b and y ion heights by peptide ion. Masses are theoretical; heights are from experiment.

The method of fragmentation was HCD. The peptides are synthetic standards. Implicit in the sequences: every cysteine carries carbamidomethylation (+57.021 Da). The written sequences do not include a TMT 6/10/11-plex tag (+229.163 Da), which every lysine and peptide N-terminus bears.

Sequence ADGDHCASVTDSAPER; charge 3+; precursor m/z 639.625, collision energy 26
175.119 16 y1
301.207 1 b1
304.162 1 y2
363.174 60 b5 2+
401.214 13 y3
416.234 13 b2
443.190 100 b6 2+
472.251 8 y4
473.256 4 b3
478.708 64 b7 2+
522.224 59 b8 2+
559.283 46 y5
571.759 7 b9 2+
588.283 70 b4
596.767 1 y11 2+
622.282 6 b10 2+

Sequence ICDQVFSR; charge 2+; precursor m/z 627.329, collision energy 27
175.119 15 y1
262.151 3 y2
343.254 15 b1
409.219 3 y3
503.285 3 b2
508.288 3 y4
618.312 100 b3
636.346 69 y5
746.370 10 b4
751.373 3 y6
845.439 19 b5
911.404 14 y7
992.507 8 b6

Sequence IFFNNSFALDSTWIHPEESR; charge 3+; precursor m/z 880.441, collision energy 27
175.119 4 y1
262.151 19 y2
343.254 10 b1
377.678 30 y6 2+
434.220 6 y7 2+
490.323 6 b2
520.236 4 y4
527.259 16 y8 2+
577.783 12 y9 2+
617.289 100 y5
621.299 21 y10 2+
637.391 6 b3
678.813 6 y11 2+
735.355 10 y12 2+
751.434 5 b4
754.348 68 y6
770.873 13 y13 2+
865.477 14 b5
867.432 39 y7
952.509 18 b6
1012.017 36 b15 2+
1053.511 23 y8
1099.577 14 b7
1154.559 10 y9
1170.615 22 b8
1189.586 10 b18 2+
1241.591 9 y10
1356.618 11 y11
1398.725 9 b10

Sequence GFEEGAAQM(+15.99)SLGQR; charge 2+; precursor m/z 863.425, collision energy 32
175.119 100 y1
287.192 67 b1
360.199 33 y3
434.260 67 b2
473.283 33 y4
560.315 33 y5
563.303 100 b3
692.345 100 b4
749.367 33 b5
820.404 100 b6
891.441 100 b7
1019.500 67 b8

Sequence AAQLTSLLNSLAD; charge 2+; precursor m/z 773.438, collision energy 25
134.045 6 y1
205.082 12 y2
318.166 6 y3
405.198 9 y4
500.303 16 b3
519.241 9 y5
613.387 25 b4
632.325 9 y6
714.435 44 b5
801.467 44 b6
914.551 100 b7
1027.635 81 b8
1141.678 28 b9
1228.710 19 b10

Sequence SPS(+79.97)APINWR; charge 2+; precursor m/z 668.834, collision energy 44
175.119 87 y1
317.202 100 b1
361.198 22 y2
414.255 4 b2
475.241 10 y3
588.325 16 y4
685.378 30 y5
756.415 15 y6

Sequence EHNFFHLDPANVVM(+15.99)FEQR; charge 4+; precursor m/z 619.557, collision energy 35
175.119 9 y1
303.178 18 y2
305.661 6 b3 2+
359.213 3 b1
363.666 2 y5 2+
379.195 6 b4 2+
413.200 2 y6 2+
423.879 13 b8 3+
432.220 8 y3
452.729 3 b5 2+
456.230 5 b9 3+
479.909 1 b10 3+
496.272 5 b2
517.923 3 b11 3+
521.259 27 b6 2+
550.946 2 b12 3+
577.801 11 b7 2+
579.289 30 y4
610.315 6 b3
635.314 100 b8 2+
683.841 10 b9 2+
719.359 24 b10 2+
726.324 39 y5
757.383 11 b4
776.381 55 b11 2+
825.392 15 y6
825.915 13 b12 2+
904.451 22 b5
924.461 2 y7
1038.504 1 y8
1041.510 8 b6
1154.594 5 b7
1269.621 14 b8

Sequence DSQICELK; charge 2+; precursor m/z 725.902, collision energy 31
345.197 74 b1
376.276 80 y1
432.229 24 b2
489.360 65 y2
560.288 79 b3
618.402 30 y3
673.372 66 b4
778.433 100 y4
833.402 25 b5
891.517 48 y5
962.445 85 b6
1019.576 23 y6
1075.529 52 b7
1106.608 67 y7

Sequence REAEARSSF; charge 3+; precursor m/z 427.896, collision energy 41
166.086 85 y1
193.639 53 b1 2+
253.118 19 y2
258.161 22 b2 2+
293.679 17 b3 2+
358.200 100 b4 2+
386.271 9 b1
393.719 34 b5 2+
471.770 6 b6 2+
496.251 18 y4
567.289 80 y5
586.351 5 b3
696.331 41 y6
715.394 25 b4
767.368 29 y7
786.431 27 b5
896.411 25 y8

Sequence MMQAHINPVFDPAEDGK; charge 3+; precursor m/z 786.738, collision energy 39
361.211 7 b1
376.276 12 y1
414.707 91 b5 2+
423.232 5 y6 2+
433.297 69 y2
471.249 17 b6 2+
492.251 12 b2
528.270 63 b7 2+
548.324 21 y3
576.796 21 b8 2+
603.814 2 y9 2+
620.310 44 b3
626.331 3 b9 2+
677.367 15 y4
691.347 100 b4
748.404 13 y5
757.378 2 b11 2+
828.406 39 b5
845.457 91 y6
941.490 10 b6
960.484 13 y7
1055.533 11 b7
1107.552 13 y8
1206.620 2 y9
1303.673 8 y10